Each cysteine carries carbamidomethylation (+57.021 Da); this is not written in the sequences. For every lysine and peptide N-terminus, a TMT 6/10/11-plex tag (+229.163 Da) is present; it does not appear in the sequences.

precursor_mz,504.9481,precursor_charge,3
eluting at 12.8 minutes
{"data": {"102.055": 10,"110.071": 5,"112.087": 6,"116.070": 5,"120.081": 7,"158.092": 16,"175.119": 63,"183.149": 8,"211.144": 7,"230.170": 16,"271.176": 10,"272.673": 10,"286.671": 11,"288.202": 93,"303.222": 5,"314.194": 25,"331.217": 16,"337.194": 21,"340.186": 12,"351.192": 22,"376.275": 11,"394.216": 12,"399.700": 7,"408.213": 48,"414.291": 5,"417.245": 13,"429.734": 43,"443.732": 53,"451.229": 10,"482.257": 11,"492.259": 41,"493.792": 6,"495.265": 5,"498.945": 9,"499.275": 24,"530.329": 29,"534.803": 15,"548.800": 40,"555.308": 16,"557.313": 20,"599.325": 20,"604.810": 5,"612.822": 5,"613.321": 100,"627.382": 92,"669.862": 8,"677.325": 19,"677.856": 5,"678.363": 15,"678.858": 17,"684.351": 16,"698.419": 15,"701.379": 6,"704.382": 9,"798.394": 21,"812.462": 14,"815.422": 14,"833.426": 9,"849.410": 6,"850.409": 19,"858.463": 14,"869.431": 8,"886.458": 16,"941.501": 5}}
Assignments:
613.321,b9²⁺
288.202,y2
627.382,y5
175.119,y1
443.732,b6²⁺
408.213,b5²⁺
492.259,b7²⁺
548.800,b8²⁺
530.329,y4
314.194,y5²⁺
499.275,p-NH3³⁺
351.192,b4²⁺
798.394,b5-NH3
684.351,b4-NH3
886.458,b6
230.170,intact tag
555.308,b3-NH3
158.092,y1-NH3
698.419,y6
815.422,b5
812.462,y7
858.463,a6
417.245,y3
340.186,int(PLE)
286.671,b3²⁺
102.055,immonium E
271.176,y2-NH3
498.945,p-H2O³⁺
869.431,b6-NH3
183.149,int(PL-CO)
669.862,b10²⁺
211.144,int(PL)
399.700,b5-NH3²⁺
112.087,immonium R-NH3
701.379,b4
604.810,b9-NH3²⁺
941.501,y8
What it could be:
1. RGEENAPLELR | very strong
PTMs: only the fixed ones | Formula: C61[13C]4H110N19[15N]O21 | Error: -2.3 ppm | Backbone bonds with an ion: 8 of 10 | Taxon: Chaetomium thermophilum | Precursor neutral mass: 1511.822 Da

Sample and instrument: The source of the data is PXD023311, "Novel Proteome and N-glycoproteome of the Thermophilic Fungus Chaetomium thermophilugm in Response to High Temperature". The origin of the sample is Thermochaetoides thermophila. Recorded for this sample: strain: CGMCC 3.17990; material: mycelium; medium: CCM medium; time: 3 days growth; temperature: 30, 50 and 55 °C mixed in one TMT set; fraction: 6. The peptides come from proteins digested with trypsin. MS/MS on Q Exactive Plus, fragmentation by HCD.